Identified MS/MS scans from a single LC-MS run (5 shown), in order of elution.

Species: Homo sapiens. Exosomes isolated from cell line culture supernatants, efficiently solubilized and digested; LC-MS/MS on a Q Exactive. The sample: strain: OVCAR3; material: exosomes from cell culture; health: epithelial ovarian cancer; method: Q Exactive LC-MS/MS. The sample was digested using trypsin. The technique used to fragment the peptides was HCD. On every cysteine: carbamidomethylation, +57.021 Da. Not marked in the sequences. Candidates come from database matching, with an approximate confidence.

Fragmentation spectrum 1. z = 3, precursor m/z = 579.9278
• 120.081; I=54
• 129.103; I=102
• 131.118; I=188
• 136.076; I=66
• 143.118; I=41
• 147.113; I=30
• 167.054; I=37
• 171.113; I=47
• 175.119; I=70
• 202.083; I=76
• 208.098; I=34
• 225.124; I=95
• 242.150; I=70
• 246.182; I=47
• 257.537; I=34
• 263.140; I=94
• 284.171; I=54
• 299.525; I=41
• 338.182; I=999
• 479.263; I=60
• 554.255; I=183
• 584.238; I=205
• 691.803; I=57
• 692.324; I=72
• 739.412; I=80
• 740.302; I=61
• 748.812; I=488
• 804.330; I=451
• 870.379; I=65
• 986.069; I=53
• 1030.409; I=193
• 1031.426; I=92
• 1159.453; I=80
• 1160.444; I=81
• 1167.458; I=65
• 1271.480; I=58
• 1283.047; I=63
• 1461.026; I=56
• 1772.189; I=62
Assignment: IQN(+0.98)TLHCCGVTDYR (confidence 99%)
Marked peaks:
• 120.081; I=54 "?"
• 129.103; I=102 "?"
• 131.118; I=188 "?"
• 136.076; I=66 "imm(Y)"
• 143.118; I=41 "?"
• 147.113; I=30 "?"
• 167.054; I=37 "?"
• 171.113; I=47 "?"
• 175.119; I=70 "y1"
• 202.083; I=76 "?"
• 208.098; I=34 "?"
• 225.124; I=95 "b2-NH3"
• 242.150; I=70 "b2"
• 246.182; I=47 "?"
• 257.537; I=34 "?"
• 263.140; I=94 "?"
• 284.171; I=54 "?"
• 299.525; I=41 "?"
• 338.182; I=999 "y2"
• 479.263; I=60 "?"
• 554.255; I=183 "y4"
• 584.238; I=205 "y9++"
• 691.803; I=57 "b12-H2O++"
• 692.324; I=72 "?"
• 739.412; I=80 "?"
• 740.302; I=61 "y12-NH3++"
• 748.812; I=488 "y12++"
• 804.330; I=451 "y13-NH3++"
• 870.379; I=65 "y7"
• 986.069; I=53 "?"
• 1030.409; I=193 "y8"
• 1031.426; I=92 "?"
• 1159.453; I=80 "?"
• 1160.444; I=81 "?"
• 1167.458; I=65 "y9"
• 1271.480; I=58 "?"
• 1283.047; I=63 "?"
• 1461.026; I=56 "?"
• 1772.189; I=62 "?"

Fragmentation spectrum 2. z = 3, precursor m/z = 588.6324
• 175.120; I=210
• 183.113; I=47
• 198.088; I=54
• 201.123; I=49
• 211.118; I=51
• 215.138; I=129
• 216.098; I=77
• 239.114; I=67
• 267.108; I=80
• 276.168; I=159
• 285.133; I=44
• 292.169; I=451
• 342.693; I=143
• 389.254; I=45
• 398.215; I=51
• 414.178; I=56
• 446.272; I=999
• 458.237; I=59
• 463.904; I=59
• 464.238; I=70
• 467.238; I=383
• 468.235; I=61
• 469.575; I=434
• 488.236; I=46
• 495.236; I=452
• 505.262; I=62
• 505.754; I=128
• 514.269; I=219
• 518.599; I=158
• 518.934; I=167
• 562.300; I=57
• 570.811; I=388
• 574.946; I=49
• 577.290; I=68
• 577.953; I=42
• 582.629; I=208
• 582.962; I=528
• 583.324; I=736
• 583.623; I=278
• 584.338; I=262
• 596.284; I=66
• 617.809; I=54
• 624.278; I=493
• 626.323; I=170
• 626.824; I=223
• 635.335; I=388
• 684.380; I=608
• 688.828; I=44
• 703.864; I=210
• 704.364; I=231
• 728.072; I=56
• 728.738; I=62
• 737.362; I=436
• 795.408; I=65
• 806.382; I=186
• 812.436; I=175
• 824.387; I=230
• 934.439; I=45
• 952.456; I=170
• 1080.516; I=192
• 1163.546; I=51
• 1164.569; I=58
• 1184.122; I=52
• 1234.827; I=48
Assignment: (-17.03)-QVFHELSQQTHGITR (confidence 99%)
Marked peaks:
• 175.120; I=210 "y1"
• 183.113; I=47 "a2"
• 198.088; I=54 "internal-SQ-H2O"
• 201.123; I=49 "internal-LS"
• 211.118; I=51 "?"
• 215.138; I=129 "internal-IT"
• 216.098; I=77 "internal-SQ"
• 239.114; I=67 "b4-H2O++"
• 267.108; I=80 "internal-HE"
• 276.168; I=159 "y2"
• 285.133; I=44 "internal-FH"
• 292.169; I=451 "y5++"
• 342.693; I=143 "y6++"
• 389.254; I=45 "y3"
• 398.215; I=51 "y7-NH3++"
• 414.178; I=56 "internal-FHE"
• 446.272; I=999 "y4"
• 458.237; I=59 "?"
• 463.904; I=59 "?"
• 464.238; I=70 "?"
• 467.238; I=383 "a4"
• 468.235; I=61 "?"
• 469.575; I=434 "y12+++"
• 488.236; I=46 "?"
• 495.236; I=452 "b4"
• 505.262; I=62 "y9-H2O++"
• 505.754; I=128 "y9-NH3++"
• 514.269; I=219 "y9++"
• 518.599; I=158 "y13+++"
• 518.934; I=167 "y13+++ isotope"
• 562.300; I=57 "y10-NH3++"
• 570.811; I=388 "y10++"
• 574.946; I=49 "?"
• 577.290; I=68 "?"
• 577.953; I=42 "?"
• 582.629; I=208 "parent-H2O+++"
• 582.962; I=528 "parent-NH3+++"
• 583.324; I=736 "y5"
• 583.623; I=278 "?"
• 584.338; I=262 "?"
• 596.284; I=66 "a5"
• 617.809; I=54 "?"
• 624.278; I=493 "b5"
• 626.323; I=170 "y11-H2O++"
• 626.824; I=223 "y11-NH3++"
• 635.335; I=388 "y11++"
• 684.380; I=608 "y6"
• 688.828; I=44 "?"
• 703.864; I=210 "y12++"
• 704.364; I=231 "y12++ isotope"
• 728.072; I=56 "?"
• 728.738; I=62 "?"
• 737.362; I=436 "b6"
• 795.408; I=65 "y7-NH3"
• 806.382; I=186 "b7-H2O"
• 812.436; I=175 "y7"
• 824.387; I=230 "b7"
• 934.439; I=45 "b8-H2O"
• 952.456; I=170 "b8"
• 1080.516; I=192 "b9"
• 1163.546; I=51 "b10-H2O"
• 1164.569; I=58 "?"
• 1184.122; I=52 "?"
• 1234.827; I=48 "?"

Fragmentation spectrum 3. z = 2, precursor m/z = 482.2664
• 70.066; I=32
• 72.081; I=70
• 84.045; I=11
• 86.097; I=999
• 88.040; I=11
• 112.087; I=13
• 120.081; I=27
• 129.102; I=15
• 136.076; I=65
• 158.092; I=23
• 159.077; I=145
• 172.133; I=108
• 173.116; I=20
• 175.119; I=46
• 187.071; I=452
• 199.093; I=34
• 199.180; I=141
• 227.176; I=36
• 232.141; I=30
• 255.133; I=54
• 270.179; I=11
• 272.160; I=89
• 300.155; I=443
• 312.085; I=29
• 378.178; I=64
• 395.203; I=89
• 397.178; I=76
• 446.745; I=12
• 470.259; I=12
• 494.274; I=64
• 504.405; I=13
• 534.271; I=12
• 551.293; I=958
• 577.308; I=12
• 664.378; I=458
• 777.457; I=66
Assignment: DALIGVYGR (confidence 99%)
Marked peaks:
• 70.066; I=32 "?"
• 72.081; I=70 "imm(V)"
• 84.045; I=11 "?"
• 86.097; I=999 "imm(L/I)"
• 88.040; I=11 "a1"
• 112.087; I=13 "imm(R-NH3)"
• 120.081; I=27 "?"
• 129.102; I=15 "?"
• 136.076; I=65 "imm(Y)"
• 158.092; I=23 "y1-NH3"
• 159.077; I=145 "a2"
• 172.133; I=108 "?"
• 173.116; I=20 "?"
• 175.119; I=46 "y1"
• 187.071; I=452 "b2"
• 199.093; I=34 "?"
• 199.180; I=141 "internal-LI-CO"
• 227.176; I=36 "internal-LI"
• 232.141; I=30 "y2"
• 255.133; I=54 "?"
• 270.179; I=11 "internal-IGV"
• 272.160; I=89 "a3"
• 300.155; I=443 "b3"
• 312.085; I=29 "?"
• 378.178; I=64 "y3-NH3"
• 395.203; I=89 "y3"
• 397.178; I=76 "?"
• 446.745; I=12 "?"
• 470.259; I=12 "b5"
• 494.274; I=64 "y4"
• 504.405; I=13 "?"
• 534.271; I=12 "y5-NH3"
• 551.293; I=958 "y5"
• 577.308; I=12 "?"
• 664.378; I=458 "y6"
• 777.457; I=66 "y7"

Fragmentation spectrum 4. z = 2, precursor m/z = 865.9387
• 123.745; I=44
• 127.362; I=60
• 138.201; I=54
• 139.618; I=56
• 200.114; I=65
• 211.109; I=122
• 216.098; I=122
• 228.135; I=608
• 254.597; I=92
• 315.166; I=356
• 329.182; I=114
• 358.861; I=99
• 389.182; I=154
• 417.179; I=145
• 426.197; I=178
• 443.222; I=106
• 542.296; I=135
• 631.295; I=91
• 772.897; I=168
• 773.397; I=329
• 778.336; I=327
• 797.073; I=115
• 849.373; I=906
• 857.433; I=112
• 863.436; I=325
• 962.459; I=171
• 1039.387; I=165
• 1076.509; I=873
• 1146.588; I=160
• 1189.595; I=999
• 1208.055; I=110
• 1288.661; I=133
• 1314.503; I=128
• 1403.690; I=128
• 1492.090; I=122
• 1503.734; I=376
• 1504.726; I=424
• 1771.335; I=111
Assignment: VQTNVLNIANEDCIK (confidence 99%)
Marked peaks:
• 123.745; I=44 "?"
• 127.362; I=60 "?"
• 138.201; I=54 "?"
• 139.618; I=56 "?"
• 200.114; I=65 "?"
• 211.109; I=122 "b2-NH3"
• 216.098; I=122 "internal-TN"
• 228.135; I=608 "b2"
• 254.597; I=92 "?"
• 315.166; I=356 "internal-TNV"
• 329.182; I=114 "b3"
• 358.861; I=99 "?"
• 389.182; I=154 "?"
• 417.179; I=145 "?"
• 426.197; I=178 "b4-NH3"
• 443.222; I=106 "b4"
• 542.296; I=135 "b5"
• 631.295; I=91 "?"
• 772.897; I=168 "?"
• 773.397; I=329 "?"
• 778.336; I=327 "y6"
• 797.073; I=115 "?"
• 849.373; I=906 "y7"
• 857.433; I=112 "parent-NH3++"
• 863.436; I=325 "?"
• 962.459; I=171 "y8"
• 1039.387; I=165 "?"
• 1076.509; I=873 "y9"
• 1146.588; I=160 "?"
• 1189.595; I=999 "y10"
• 1208.055; I=110 "?"
• 1288.661; I=133 "y11"
• 1314.503; I=128 "?"
• 1403.690; I=128 "?"
• 1492.090; I=122 "?"
• 1503.734; I=376 "y13"
• 1504.726; I=424 "y13 isotope"
• 1771.335; I=111 "?"

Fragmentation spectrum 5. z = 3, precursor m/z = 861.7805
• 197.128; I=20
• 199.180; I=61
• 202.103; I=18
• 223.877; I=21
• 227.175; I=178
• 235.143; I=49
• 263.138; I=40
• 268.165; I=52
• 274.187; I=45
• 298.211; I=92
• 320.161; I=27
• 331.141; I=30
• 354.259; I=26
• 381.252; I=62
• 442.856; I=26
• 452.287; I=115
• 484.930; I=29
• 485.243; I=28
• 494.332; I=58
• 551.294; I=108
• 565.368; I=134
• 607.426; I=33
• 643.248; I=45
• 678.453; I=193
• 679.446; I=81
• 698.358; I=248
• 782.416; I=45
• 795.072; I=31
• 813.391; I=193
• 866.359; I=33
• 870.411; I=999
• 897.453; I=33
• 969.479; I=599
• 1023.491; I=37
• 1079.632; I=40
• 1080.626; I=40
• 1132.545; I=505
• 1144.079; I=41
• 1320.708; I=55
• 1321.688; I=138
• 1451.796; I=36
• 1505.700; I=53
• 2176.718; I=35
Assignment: LLAPVALACGIDGSLYVGDFNYVR (confidence 99%)
Marked peaks:
• 197.128; I=20 "internal-PV"
• 199.180; I=61 "a2"
• 202.103; I=18 "?"
• 223.877; I=21 "?"
• 227.175; I=178 "b2"
• 235.143; I=49 "internal-YV-CO"
• 263.138; I=40 "internal-YV"
• 268.165; I=52 "internal-APV"
• 274.187; I=45 "y2"
• 298.211; I=92 "b3"
• 320.161; I=27 "internal-YVG"
• 331.141; I=30 "internal-CGI"
• 354.259; I=26 "?"
• 381.252; I=62 "internal-LAPV"
• 442.856; I=26 "?"
• 452.287; I=115 "internal-PVALA"
• 484.930; I=29 "?"
• 485.243; I=28 "y8++"
• 494.332; I=58 "b5"
• 551.294; I=108 "y4"
• 565.368; I=134 "b6"
• 607.426; I=33 "?"
• 643.248; I=45 "?"
• 678.453; I=193 "b7"
• 679.446; I=81 "?"
• 698.358; I=248 "y5"
• 782.416; I=45 "?"
• 795.072; I=31 "?"
• 813.391; I=193 "y6"
• 866.359; I=33 "?"
• 870.411; I=999 "y7"
• 897.453; I=33 "?"
• 969.479; I=599 "y8"
• 1023.491; I=37 "?"
• 1079.632; I=40 "b11"
• 1080.626; I=40 "?"
• 1132.545; I=505 "y9"
• 1144.079; I=41 "?"
• 1320.708; I=55 "b14-H2O"
• 1321.688; I=138 "?"
• 1451.796; I=36 "b15"
• 1505.700; I=53 "?"
• 2176.718; I=35 "?"